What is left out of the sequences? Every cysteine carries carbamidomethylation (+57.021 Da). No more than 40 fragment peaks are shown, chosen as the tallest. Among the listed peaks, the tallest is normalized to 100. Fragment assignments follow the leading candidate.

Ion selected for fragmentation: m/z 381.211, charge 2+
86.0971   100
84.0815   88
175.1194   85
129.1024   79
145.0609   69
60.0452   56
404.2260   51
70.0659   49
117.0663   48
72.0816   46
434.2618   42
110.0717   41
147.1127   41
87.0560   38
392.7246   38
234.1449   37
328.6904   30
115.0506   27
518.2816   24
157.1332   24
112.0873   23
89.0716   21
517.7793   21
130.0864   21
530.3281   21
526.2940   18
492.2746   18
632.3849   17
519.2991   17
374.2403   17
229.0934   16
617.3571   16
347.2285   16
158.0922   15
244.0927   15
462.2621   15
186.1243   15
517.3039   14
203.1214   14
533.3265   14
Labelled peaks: 60.0452 is S immonium, 72.0816 is V immonium, 84.0815 is K-17 immonium, 86.0971 is L/I immonium, 87.0560 is a2, 115.0506 is b2, 129.1024 is y1-18, 130.0864 is y1-17, 147.1127 is y1, 229.0934 is b3, 234.1449 is y2, 347.2285 is y3, 434.2618 is y4, 533.3265 is y5
Potential peptides:
  GGNVSLSK - highly likely
  SGSGVNIK - less likely
The evidence is split between these peptides.
Bond coverage: 6 of 7 | Order taken from the database: none

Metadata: Material from Frankia alni ACN14a was analysed. Recorded for this sample: strain: ACN14a. Digestion enzyme: trypsin. The mass spectrometer was Q Exactive.